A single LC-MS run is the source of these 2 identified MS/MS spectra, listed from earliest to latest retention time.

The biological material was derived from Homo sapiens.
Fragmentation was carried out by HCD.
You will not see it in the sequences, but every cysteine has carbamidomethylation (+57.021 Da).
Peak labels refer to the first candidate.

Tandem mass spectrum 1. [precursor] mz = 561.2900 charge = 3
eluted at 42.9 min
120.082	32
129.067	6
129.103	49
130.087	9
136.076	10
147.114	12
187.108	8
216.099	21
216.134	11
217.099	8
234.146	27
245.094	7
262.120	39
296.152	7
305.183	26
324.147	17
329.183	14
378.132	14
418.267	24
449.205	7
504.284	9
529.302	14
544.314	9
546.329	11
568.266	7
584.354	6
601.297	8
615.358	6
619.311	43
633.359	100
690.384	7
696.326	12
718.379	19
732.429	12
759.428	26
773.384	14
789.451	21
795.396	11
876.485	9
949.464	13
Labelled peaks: 147.114 is y(1) +K, 234.146 is y(2) +S, 305.183 is y(3) +A, 418.267 is y(4) +L, 546.329 is y(5) +Q, 633.359 is y(6) +S, 732.429 is y(7) +V, 789.451 is y(8) +G, 876.485 is y(9) +S, 504.284 is b(4), 619.311 is b(5) +D, 718.379 is b(6) +V, 949.464 is b(9) +SSG, 129.103 is y(1)-H2O, 130.087 is y(1)-NH3, 216.134 is y(2)-H2O, 529.302 is y(5)-NH3, 601.297 is b(5)-H2O, 690.384 is a(6), 187.108 is int(VS), 216.099 is int(SQ), 329.183 is int(SQL), 378.132 is int(FDD), 120.082 is imm. F
Possible peptides: {"KIFDDVSSGVSQLASK via the M+1 peak": "90%"}
Mods: none
Intensity explained: 73%
Backbone bonds with an ion: 12 of 15

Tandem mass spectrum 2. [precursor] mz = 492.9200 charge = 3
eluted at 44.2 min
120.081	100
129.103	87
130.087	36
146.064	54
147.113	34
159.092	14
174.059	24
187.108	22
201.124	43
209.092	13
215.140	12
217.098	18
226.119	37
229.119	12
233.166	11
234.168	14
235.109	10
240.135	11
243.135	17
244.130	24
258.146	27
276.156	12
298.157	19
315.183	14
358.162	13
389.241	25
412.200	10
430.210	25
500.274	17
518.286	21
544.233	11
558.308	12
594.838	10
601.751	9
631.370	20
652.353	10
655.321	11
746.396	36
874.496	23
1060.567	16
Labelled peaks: 147.113 is y(1) +K, 276.156 is y(2) +E, 389.241 is y(3) +L, 518.286 is y(4) +E, 631.370 is y(5) +I, 746.396 is y(6) +D, 874.496 is y(7) +K, 1060.567 is y(8) +W, 594.838 is y(9)^2+ +K, 652.353 is y(10)^2+ +D, 174.059 is b(1) +[Acetyl]-M, 209.092 is b(3)^2+ +DK, 129.103 is y(1)-H2O, 130.087 is y(1)-NH3, 258.146 is y(2)-H2O, 500.274 is y(4)-H2O, 146.064 is a(1), 201.124 is int(DI-CO), 215.140 is int(IE-CO), 229.119 is int(DI), 243.135 is int(IE), 244.130 is int(DK), 315.183 is int(KW), 358.162 is int(DIE), 430.210 is int(DKW), 558.308 is int(DKWK), 159.092 is imm. W
Possible peptides: {"[Acetyl]-MDKWKDIELEK": "99%"}
Mods: acetylation on the N-terminus
Error: +3.5 ppm
Intensity explained: 70%
Backbone bonds with an ion: 10 of 10